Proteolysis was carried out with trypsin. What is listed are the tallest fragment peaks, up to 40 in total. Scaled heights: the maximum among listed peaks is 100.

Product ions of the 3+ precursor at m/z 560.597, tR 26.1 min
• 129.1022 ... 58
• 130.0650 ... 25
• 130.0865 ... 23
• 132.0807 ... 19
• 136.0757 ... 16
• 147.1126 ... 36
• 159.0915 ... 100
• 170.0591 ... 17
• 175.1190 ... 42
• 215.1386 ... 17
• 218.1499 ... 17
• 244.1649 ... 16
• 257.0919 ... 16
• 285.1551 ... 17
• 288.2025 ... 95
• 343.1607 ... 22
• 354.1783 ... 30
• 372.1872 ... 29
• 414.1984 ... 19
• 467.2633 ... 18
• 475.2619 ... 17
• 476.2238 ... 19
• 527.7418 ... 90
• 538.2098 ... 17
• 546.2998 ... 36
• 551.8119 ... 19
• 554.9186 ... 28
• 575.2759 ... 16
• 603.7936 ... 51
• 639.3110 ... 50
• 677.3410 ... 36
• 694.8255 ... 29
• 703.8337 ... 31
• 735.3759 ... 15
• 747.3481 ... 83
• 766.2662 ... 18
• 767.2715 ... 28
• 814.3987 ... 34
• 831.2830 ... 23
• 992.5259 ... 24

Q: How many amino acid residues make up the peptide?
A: Residue count: 16.

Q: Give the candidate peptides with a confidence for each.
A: WSEAGPTHHMAAATGR 99%

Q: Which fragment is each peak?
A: 159.0915: immonium W, 175.1190: y1, 475.2619: y5, 546.2998: y6, 554.9186: precursor-17^3, 603.7936: y12^2, 639.3110: y13^2, 677.3410: y7, 694.8255: y14-18^2, 703.8337: y14^2, 747.3481: y15^2, 814.3987: y8

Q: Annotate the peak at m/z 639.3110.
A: m/z 639.3110, ion y13^2, the last 13 residues (AGPTHHMAAATGR), charge 2+.

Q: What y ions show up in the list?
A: y1, y5, y6, y7, y8, y12, y13, y14 and y15.

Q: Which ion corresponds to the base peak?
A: The peak at m/z 159.0915 is immonium W: the immonium ion of tryptophan.

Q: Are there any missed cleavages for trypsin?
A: Missed sites: 0.